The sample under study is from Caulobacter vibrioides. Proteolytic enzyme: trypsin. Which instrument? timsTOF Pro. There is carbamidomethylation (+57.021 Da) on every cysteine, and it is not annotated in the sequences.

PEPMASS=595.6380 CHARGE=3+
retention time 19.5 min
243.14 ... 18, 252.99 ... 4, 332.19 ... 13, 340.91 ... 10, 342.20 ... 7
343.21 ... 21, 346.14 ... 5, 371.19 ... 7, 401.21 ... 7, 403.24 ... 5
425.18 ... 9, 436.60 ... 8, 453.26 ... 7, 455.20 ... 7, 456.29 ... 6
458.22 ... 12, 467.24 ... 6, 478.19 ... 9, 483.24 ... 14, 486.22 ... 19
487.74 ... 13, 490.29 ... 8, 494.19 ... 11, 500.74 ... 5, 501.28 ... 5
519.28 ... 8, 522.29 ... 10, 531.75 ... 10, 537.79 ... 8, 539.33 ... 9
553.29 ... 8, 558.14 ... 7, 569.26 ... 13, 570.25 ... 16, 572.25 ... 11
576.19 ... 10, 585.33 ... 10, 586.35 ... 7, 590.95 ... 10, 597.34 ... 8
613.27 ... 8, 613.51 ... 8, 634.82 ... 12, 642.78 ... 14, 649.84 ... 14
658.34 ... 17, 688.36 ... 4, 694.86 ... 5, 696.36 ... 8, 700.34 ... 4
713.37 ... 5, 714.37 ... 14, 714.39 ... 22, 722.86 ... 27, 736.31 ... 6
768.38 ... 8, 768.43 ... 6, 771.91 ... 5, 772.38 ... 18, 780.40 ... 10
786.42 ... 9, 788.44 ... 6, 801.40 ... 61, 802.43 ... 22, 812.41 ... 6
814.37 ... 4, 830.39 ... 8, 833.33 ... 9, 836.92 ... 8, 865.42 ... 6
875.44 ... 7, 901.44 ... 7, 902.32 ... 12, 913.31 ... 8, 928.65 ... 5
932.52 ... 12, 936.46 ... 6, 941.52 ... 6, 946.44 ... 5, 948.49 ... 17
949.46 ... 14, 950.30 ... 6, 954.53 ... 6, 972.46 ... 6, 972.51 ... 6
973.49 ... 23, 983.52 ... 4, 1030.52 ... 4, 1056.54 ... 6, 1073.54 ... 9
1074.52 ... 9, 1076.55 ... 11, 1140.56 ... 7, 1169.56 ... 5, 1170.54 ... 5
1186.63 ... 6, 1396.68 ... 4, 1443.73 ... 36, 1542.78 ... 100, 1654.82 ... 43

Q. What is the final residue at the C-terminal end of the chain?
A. Lysine [K].

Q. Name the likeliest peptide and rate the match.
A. IEVGAELTADHFVAGQK, 0.95

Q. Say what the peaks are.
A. 332.19 -> y3; 786.42 -> y7; 901.44 -> y8; 1073.54 -> y10; 1186.63 -> y11; 658.34 -> y12(2+); 1443.73 -> y14; 1542.78 -> y15; 771.91 -> y15(2+); 243.14 -> b2; 342.20 -> b3; 713.37 -> y14-H2O(2+); 1654.82 -> y16-NH3; 425.18 -> internal-TADH

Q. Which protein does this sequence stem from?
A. Large ribosomal subunit protein uL3 (rplC, Q9A8V3), residues 96 to 112.